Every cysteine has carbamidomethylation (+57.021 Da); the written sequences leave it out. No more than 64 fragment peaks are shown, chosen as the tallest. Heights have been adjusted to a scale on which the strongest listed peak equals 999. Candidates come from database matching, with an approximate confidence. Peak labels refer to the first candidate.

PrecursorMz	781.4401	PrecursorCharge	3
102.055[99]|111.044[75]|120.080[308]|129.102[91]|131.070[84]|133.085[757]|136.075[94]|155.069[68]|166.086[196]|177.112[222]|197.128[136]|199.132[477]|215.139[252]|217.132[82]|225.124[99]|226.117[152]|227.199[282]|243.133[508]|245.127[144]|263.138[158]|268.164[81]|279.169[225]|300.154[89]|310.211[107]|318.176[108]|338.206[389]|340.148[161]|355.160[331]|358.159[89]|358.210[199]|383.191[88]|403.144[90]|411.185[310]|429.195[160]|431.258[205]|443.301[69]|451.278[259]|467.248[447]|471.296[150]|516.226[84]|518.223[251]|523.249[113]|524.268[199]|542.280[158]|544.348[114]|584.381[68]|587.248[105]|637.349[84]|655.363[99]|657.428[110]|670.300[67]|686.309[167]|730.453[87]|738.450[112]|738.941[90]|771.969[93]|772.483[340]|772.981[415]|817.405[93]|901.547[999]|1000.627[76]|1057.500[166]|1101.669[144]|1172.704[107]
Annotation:
318.176	y3 +GNK
431.258	y4 +L
544.348	y5 +I
657.428	y6 +L
901.547	y8 +PF
451.278	y8++
1101.669	y10 +TV
1172.704	y11 +A
243.133	b2 +EL
358.159	b3 +D
429.195	b4 +A
542.280	b5 +L
655.363	b6 +L
1057.500	b10
129.102	y1-H2O
225.124	b2-H2O
340.148	b3-H2O
411.185	b4-H2O
524.268	b5-H2O
637.349	b6-H2O
102.055	a1
215.139	a2
300.154	internal LDA
358.210	internal PFL
403.144	internal SDEA
471.296	internal PFLI
584.381	internal PFLIL
120.080	immonium F
Candidate sequences:
1. ELDALLSDEALATVPFLILGNK: 0.90
PTMs: none | Formula: C107H176N24O34 | Monoisotopic mass: 2341.2781 Da | Matched intensity: 45% | Bonds covered: 13 of 21 | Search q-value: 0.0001 | Order taken from the database: E1-L2, S7-A10, T13-V14, P15-F16, G20-K22

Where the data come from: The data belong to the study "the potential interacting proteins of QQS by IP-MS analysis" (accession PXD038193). Organism: Arabidopsis thaliana. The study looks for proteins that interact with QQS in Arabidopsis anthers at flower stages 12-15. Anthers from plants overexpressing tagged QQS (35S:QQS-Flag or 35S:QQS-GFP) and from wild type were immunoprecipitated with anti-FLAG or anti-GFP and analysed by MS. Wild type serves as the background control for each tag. Sample details: material: anthers; time: flower stage 12-15; genotype: QQS overexpression (35S:QQS-Flag); extract: anti-FLAG immunoprecipitation. Protein digestion was performed with trypsin. Which instrument and fragmentation? LTQ and HCD.